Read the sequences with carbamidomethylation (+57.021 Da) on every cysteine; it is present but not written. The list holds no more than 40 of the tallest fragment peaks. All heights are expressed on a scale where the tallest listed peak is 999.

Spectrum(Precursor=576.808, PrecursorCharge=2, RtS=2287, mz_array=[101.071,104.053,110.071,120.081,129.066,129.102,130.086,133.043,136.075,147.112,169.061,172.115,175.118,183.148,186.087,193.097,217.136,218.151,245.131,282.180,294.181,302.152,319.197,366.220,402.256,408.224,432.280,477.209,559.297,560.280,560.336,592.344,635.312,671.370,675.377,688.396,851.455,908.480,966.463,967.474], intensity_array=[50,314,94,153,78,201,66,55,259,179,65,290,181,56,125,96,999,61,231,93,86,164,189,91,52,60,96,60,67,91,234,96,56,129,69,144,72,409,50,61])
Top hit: MLGYQGAITAK
Estimated probability: 99%
Lower-ranked matches: n/a
Molecular formula: C51H85N13O15S
Monoisotopic mass: 1151.6009 Da
Intensity explained: 68%
Order taken from the database: M1-L2, G6-A7
Peak labels: y1 (147.11), y2 (218.15), y3 (319.20), y4 (432.28), y6 (560.34), y7 (688.40), y8 (851.46), y9 (908.48), b2 (245.13), b3 (302.15), y1-H2O (129.10), y1-NH3 (130.09), y7-NH3 (671.37), a2 (217.14), int GA (129.07), int QG (186.09), immonium Q (101.07), immonium M (104.05), immonium Y (136.08)

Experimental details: The sample material stems from Actinia fragacea. Sample details: material: nematocysts; extract: SDT buffer protein extract, trypsin digest. Cleavage enzyme: trypsin. Analysis was carried out on Q Exactive HF.